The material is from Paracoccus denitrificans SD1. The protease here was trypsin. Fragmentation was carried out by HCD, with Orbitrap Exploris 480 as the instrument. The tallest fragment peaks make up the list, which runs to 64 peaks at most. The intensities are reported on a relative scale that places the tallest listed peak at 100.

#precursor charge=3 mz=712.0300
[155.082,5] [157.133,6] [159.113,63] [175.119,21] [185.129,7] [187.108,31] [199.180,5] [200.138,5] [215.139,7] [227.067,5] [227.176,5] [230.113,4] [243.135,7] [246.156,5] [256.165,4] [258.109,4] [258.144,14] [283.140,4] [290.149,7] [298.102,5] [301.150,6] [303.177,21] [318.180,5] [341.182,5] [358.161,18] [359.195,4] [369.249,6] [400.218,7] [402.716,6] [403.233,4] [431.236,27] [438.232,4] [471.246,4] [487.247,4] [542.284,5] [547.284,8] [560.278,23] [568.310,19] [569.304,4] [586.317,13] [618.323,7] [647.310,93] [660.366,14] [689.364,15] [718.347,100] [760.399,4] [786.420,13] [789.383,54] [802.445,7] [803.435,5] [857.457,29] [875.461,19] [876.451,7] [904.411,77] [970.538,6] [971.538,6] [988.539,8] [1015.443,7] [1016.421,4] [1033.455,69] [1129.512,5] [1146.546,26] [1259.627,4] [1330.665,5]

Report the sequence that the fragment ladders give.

The neutral mass calculated from the precursor m/z 712.0300 and charge 3+ is 2133.068 Da.

Here is the y series, read from the C-terminus and starting from water plus a proton (19.018):
y1 175.119: +156.101 = R
y2 246.156: +71.037 = A
y3 303.177: +57.021 = G
y4 431.236: +128.059 = Q
y5 560.278: +129.042 = E
y6 647.310: +87.032 = S
y7 718.347: +71.037 = A
y8 789.383: +71.036 = A
y9 904.411: +115.028 = a mass that would fit D
y10 1033.455: +129.044 = E
y11 1146.546: +113.091 = L/I
y12 1259.627: +113.081 = L/I
y13 1330.665: +71.038 = A
What remains between the final y ion and the whole peptide (MH+)? 803.41 = a gap (residues unknown)

b ladder from the N-terminus, baseline proton = 1.007:
b2 187.108: +186.101 = tentatively S + V, order unknown
b3 258.144: +71.036 = A
b4 359.195: +101.051 = T
b5 487.247: +128.052 = Q
b6 586.317: +99.070 = V
b(n) 875.461: +289.144 = a gap (residues unknown)
b(n) 988.539: +113.078 = L/I

Given the precursor mass, the b ion at 586.317 and the y ion at 1330.665 break bonds that are 218.10 apart: tentatively A + F, order unknown

These steps get as far as (186.101 Da)ATQV(218.10 Da)ALLE(115.028 Da)AASEQGAR, leaving the gaps open. I and L are not distinguished.

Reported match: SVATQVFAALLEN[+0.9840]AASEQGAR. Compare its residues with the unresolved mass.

SV weighs 186.100, for the gap of 186.101.
FA weighs 218.106, for the gap of 218.10.
N[+0.9840] weighs 115.027, for the gap of 115.028.
Peptide mass: 2133.070 Da (calculated).

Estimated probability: 0.99
Ion assignments:
int(AL-28): 157.133
a2: 159.113
y1: 175.119
int(AL): 185.129
b2: 187.108
int(LL-28): 199.180
int(LE-28): 215.139
int(LL): 227.176
int(TQ): 230.113
int(LE): 243.135
y2: 246.156
int(AAL): 256.165
int(EQ): 258.109
b3: 258.144
int(ATQ-18): 283.140
int(FAA): 290.149
int(ATQ): 301.150
y3: 303.177
int(VFA): 318.180
b4-18: 341.182
int(LEN[+0.9840]): 358.161
b4: 359.195
int(AALL): 369.249
int(VATQ): 400.218
int(FAAL): 403.233
y4: 431.236
int(LLEN[+0.9840]): 471.246
b5: 487.247
y5: 560.278
b6-18: 568.310
b6: 586.317
y6: 647.310
y7: 718.347
b8-18: 786.420
y8: 789.383
b9-18: 857.457
b9: 875.461
y9: 904.411
b10-18: 970.538
b10-18 iso1: 971.538
b10: 988.539
y10-18: 1015.443
y10-17: 1016.421
y10: 1033.455
y11-17: 1129.512
y11: 1146.546
y12: 1259.627
y13: 1330.665